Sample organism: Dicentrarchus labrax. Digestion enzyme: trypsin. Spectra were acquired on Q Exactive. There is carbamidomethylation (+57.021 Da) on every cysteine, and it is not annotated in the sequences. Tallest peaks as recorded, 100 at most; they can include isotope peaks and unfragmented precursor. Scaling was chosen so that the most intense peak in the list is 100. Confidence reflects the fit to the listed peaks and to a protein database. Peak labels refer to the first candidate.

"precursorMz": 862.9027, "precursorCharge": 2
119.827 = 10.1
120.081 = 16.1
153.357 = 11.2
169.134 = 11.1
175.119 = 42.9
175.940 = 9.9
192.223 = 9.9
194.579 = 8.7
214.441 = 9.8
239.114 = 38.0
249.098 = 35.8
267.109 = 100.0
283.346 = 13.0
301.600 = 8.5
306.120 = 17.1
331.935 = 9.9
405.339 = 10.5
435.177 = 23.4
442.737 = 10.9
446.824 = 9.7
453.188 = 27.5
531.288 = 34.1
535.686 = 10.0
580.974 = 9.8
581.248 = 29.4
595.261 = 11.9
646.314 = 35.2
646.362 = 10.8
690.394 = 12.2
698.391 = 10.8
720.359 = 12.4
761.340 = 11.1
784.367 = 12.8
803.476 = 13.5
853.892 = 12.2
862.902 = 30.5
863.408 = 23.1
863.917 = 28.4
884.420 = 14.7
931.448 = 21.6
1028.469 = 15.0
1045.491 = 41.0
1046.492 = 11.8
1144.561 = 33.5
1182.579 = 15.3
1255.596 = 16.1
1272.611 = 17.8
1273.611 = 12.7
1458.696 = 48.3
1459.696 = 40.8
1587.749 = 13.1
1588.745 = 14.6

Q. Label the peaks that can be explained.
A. y1 at 175.12, a2 at 239.11, b2-18 at 249.10, b2 at 267.11, b3-18 at 435.18, b3 at 453.19, y4 at 531.29, b4 at 581.25, y5 at 646.31, y6 at 761.34, parent-18^2+ at 853.89, parent^2+ at 862.90, parent^2+ iso1 at 863.41, parent^2+ iso2 at 863.92, y8 at 931.45, y9-17 at 1028.47, y9 at 1045.49, y9 iso1 at 1046.49, y10 at 1144.56, y11-17 at 1255.60, y11 at 1272.61, y11 iso1 at 1273.61, y12 at 1458.70, y12 iso1 at 1459.70, y13 at 1587.75, y13 iso1 at 1588.75

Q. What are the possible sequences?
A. HEWQVNGLDDIQDR
Reliability: very high, 99%
Alternatives: nothing close

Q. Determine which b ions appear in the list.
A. b2, b3 and b4.